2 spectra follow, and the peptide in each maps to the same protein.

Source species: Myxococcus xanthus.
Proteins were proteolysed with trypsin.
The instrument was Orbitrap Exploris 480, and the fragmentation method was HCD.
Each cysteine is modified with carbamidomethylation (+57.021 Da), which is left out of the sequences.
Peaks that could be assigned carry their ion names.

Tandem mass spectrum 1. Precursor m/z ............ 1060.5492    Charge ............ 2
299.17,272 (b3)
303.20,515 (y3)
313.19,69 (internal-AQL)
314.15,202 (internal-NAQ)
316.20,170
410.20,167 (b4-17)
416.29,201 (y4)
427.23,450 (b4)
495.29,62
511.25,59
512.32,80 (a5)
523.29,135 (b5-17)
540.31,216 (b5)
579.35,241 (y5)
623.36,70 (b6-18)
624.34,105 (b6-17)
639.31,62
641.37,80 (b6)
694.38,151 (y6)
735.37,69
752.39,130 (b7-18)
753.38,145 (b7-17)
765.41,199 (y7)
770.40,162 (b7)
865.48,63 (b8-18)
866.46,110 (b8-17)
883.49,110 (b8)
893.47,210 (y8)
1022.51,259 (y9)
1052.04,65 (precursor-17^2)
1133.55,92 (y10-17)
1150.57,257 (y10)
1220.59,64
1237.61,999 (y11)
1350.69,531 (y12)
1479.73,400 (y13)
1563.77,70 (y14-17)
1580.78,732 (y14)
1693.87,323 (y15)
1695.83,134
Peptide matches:
1) LNAQLTELSQEQADYIGVK [0.99]

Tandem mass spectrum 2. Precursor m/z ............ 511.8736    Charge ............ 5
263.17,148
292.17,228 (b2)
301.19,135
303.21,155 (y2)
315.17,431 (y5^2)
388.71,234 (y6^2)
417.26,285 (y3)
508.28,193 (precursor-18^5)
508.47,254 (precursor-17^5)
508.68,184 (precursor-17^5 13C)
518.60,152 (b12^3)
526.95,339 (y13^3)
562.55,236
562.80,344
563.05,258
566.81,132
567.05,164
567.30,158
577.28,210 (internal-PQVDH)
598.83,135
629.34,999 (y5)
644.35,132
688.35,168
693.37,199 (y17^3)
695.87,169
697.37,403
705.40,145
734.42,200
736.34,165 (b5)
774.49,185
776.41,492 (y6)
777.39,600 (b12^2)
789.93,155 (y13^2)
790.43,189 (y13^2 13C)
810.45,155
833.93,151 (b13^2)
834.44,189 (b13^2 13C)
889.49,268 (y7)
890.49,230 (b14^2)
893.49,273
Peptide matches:
1) YKWEEIKPQVDHIIFPDNKR [0.99]

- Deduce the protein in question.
  Adenosylhomocysteinase (ahcY, Q1CY84).

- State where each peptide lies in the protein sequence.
  YKWEEIKPQVDHIIFPDNKR (359-378), LNAQLTELSQEQADYIGVK (446-464).

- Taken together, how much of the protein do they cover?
  8% of the protein: 39 of 476 residues.